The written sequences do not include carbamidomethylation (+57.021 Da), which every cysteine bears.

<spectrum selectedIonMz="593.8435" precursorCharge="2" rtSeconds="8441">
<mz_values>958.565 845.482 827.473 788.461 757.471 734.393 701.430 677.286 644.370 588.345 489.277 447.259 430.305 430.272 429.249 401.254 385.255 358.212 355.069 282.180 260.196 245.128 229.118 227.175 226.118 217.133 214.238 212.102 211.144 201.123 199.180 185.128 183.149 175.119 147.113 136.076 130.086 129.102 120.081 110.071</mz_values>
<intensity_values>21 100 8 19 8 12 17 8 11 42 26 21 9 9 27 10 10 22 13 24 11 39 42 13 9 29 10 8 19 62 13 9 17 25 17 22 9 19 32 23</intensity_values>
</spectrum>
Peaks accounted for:
175.119 → y1
489.277 → y5
588.345 → y6
701.430 → y7
788.461 → y8
845.482 → y9
958.565 → y10
229.118 → b2
827.473 → y9-H2O
201.123 → a2
199.180 → internal LI-CO
227.175 → internal LI
Possible sequences:
* DLIGSIVSGGLR (99%)
Mods: none
Chemical formula: C51H91N15O17
Calculated monoisotopic mass: 1185.6717 Da
Precursor error: +0.6 ppm
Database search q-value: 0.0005

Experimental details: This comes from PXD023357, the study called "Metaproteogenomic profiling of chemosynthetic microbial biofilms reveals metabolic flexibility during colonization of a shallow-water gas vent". The sample: organism: microbial mat metagenome (Epsilon- and Gammaproteobacteria); material: filamentous microbial biofilm; setting: shallow-water marine gas vent, about 3 m depth; extract: total protein, Laemmli buffer and urea, in-gel trypsin digest; method: label-free nanoLC-MS/MS, C18, Q Exactive HF, data-dependent acquisition. The proteins underwent trypsin digestion.